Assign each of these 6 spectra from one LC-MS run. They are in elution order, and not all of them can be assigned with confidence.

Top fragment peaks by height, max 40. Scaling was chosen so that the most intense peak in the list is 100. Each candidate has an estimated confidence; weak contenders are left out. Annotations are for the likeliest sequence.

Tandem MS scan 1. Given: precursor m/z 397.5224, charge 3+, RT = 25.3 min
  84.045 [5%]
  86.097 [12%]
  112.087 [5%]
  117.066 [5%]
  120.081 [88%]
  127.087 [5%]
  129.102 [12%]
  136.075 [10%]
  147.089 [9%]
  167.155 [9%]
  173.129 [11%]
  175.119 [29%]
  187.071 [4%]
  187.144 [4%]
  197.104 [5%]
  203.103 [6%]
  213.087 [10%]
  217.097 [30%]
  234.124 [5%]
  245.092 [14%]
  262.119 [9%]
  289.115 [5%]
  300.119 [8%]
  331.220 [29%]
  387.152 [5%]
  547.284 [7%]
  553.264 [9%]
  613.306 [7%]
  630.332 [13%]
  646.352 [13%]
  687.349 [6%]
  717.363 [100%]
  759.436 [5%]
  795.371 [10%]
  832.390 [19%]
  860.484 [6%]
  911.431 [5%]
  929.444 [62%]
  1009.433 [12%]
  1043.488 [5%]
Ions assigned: none made
Possible identities: no peptide assigned

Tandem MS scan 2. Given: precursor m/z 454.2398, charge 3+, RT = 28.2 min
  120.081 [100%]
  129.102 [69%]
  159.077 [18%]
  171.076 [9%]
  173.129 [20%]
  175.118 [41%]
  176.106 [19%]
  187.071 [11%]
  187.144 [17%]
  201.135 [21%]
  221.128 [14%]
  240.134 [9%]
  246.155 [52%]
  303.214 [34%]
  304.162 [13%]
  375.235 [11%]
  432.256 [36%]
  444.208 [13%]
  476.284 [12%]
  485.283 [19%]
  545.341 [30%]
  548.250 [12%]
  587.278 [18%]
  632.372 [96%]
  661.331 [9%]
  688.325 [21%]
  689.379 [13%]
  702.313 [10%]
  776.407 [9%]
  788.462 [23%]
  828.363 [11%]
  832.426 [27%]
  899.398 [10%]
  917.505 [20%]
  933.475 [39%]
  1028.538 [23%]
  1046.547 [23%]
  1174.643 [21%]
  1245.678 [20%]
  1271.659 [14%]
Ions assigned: [(303.214, "y2"), (432.256, "y3"), (1174.643, "y10"), (1245.678, "y11"), (187.071, "b2"), (129.102, "y1-18"), (159.077, "a2")]
Possible identities:
1. DALSALQETERK - 20%
2. ISNDDLQLSLSR - 5%
More than one peptide fits the precursor and some of the fragments.

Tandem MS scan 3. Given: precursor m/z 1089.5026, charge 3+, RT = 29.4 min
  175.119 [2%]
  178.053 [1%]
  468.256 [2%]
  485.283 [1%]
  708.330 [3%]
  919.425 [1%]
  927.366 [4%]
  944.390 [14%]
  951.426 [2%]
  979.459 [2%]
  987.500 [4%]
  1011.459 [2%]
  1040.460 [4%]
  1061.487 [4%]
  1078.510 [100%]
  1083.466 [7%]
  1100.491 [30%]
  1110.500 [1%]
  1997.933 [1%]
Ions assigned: none made
Possible identities: unassigned

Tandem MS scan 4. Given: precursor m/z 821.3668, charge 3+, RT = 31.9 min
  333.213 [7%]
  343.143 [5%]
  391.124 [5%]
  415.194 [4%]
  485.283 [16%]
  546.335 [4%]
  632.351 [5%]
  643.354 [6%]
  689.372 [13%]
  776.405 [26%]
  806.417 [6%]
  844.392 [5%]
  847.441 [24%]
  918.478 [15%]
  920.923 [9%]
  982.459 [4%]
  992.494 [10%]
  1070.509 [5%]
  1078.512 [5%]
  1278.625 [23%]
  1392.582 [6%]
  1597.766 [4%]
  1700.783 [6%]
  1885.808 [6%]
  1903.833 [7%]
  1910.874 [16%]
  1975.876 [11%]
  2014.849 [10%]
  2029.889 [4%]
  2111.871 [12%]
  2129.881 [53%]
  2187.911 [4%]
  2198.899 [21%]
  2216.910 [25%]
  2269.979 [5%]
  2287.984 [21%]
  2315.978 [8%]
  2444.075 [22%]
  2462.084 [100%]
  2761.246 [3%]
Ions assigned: none made
Possible identities: none found

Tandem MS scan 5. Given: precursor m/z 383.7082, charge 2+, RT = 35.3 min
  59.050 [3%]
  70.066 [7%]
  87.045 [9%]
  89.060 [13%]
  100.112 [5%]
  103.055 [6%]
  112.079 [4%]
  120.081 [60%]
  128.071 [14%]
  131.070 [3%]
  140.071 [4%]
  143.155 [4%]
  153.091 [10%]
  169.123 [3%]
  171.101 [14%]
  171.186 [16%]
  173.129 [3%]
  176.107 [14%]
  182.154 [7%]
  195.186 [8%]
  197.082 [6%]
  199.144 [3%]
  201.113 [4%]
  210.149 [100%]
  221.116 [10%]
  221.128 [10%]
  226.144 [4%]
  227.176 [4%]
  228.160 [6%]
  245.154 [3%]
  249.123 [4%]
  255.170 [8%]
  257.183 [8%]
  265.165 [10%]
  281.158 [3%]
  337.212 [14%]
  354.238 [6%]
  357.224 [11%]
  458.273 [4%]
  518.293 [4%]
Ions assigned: none made
Possible identities: unassigned

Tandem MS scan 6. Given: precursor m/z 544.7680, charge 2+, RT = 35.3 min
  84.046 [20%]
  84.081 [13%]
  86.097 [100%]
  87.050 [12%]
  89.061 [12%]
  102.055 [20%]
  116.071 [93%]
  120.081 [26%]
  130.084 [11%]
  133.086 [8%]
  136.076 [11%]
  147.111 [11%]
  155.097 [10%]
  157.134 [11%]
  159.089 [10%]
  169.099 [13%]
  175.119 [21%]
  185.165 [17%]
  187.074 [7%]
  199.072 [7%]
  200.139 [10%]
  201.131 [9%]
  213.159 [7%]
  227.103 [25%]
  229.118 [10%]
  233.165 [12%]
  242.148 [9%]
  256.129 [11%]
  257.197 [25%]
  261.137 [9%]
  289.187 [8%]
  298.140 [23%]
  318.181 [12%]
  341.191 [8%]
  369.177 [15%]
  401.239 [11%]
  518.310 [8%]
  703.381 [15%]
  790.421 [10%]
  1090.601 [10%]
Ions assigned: [(116.071, "y1"), (318.181, "b3"), (227.103, "y2-18"), (233.165, "a2"), (298.140, "int. APE"), (369.177, "int. APEA"), (84.046, "immonium E-18"), (86.097, "immonium L/I"), (102.055, "immonium E"), (120.081, "immonium F")]
Possible identities:
1. IFGAPEAASEP - 50%

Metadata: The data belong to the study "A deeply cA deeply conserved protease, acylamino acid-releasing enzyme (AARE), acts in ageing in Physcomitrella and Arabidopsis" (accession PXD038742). The study examines the role of acylamino acid-releasing enzymes (AARE), proteases acting on oxidized proteins, in plant ageing in the moss Physcomitrella and in Arabidopsis. Proteomics here covers immunoprecipitations of Citrine-tagged PpAARE isoforms from Physcomitrella protonema to identify the tagged protein and its interaction partners, including other AARE isoforms. Conditions of this sample: organism: Physcomitrella patens. Digested with trypsin. Measured on Q Exactive.